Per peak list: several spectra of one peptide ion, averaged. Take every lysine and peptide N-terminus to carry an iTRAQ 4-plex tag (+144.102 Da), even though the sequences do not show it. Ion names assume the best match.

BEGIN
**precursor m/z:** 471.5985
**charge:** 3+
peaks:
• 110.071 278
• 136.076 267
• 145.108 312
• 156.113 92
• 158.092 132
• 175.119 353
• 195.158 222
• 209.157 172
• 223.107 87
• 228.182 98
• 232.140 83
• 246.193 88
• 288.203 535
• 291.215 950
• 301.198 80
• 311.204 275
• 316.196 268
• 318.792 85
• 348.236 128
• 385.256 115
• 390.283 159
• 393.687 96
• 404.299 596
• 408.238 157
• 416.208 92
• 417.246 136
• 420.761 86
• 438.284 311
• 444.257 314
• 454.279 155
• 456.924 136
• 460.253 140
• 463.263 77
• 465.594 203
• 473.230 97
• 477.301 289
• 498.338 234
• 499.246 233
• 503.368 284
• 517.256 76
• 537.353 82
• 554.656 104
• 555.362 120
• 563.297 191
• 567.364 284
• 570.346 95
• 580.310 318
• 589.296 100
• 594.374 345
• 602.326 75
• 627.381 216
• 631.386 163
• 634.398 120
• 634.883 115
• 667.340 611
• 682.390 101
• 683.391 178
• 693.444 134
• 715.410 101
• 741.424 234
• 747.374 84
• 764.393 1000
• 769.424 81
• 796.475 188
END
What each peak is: 175.119 is y1 | 288.203 is y2 | 417.246 is y3 | 580.310 is y4 | 667.340 is y5 | 764.393 is y6 | 209.157 is b1++ | 563.297 is b7++ | 158.092 is y1-NH3 | 747.374 is y6-NH3 | 631.386 is b3-H2O | 316.196 is b3-H2O++ | 408.238 is b5-H2O++ | 465.594 is parent-H2O+++ | 136.076 is imm(Y) | 145.108 is tag ion
Leading candidate: KMTPSYEIR 99%
PTMs: only the fixed ones; Elemental formula: C57[13C]6H105N15[15N]2O17S

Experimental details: The sample was obtained from Plasmodium falciparum. Which fragmentation method? HCD.